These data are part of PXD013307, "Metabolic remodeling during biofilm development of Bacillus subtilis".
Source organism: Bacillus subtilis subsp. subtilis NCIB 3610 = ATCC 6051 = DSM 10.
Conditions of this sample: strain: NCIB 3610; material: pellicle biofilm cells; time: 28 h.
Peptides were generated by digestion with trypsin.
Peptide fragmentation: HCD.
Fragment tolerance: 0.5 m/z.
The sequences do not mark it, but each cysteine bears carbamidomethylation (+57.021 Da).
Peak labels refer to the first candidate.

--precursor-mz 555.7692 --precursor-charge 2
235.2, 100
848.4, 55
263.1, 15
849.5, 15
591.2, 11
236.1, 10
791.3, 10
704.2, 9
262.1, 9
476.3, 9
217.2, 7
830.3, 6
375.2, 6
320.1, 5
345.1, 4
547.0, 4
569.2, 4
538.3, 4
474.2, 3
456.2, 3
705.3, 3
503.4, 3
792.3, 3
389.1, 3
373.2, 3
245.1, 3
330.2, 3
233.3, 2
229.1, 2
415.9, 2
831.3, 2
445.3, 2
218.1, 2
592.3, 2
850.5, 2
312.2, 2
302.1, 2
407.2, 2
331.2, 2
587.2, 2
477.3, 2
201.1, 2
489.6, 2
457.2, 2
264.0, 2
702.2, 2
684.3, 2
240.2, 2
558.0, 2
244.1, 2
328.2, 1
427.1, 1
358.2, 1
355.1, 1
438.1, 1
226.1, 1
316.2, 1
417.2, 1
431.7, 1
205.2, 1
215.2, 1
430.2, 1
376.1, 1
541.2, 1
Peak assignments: 262.1 = y2 +DK, 375.2 = y3 +L, 476.3 = y4 +T, 591.2 = y5 +D, 704.2 = y6 +L, 791.3 = y7 +S, 848.4 = y8 +G, 263.1 = b2 +DF, 320.1 = b3 +G, 830.3 = y8-18, 389.1 = b4-18, 235.2 = a2, 376.1 = y3 13C, 477.3 = y4 13C, 592.3 = y5 13C, 705.3 = y6 13C, 792.3 = y7 13C
Call: DFGSLDTLDK
How sure: 99%
Mass error: -0.2 ppm
Explained intensity: 67%
Protein match: Petrobactin-binding protein YclQ (yclQ, P94421)
Taxon: Bacillus subtilis
Observed mass: 1109.524 Da
Residues whose order the peaks leave open: D1-F2, D9-K10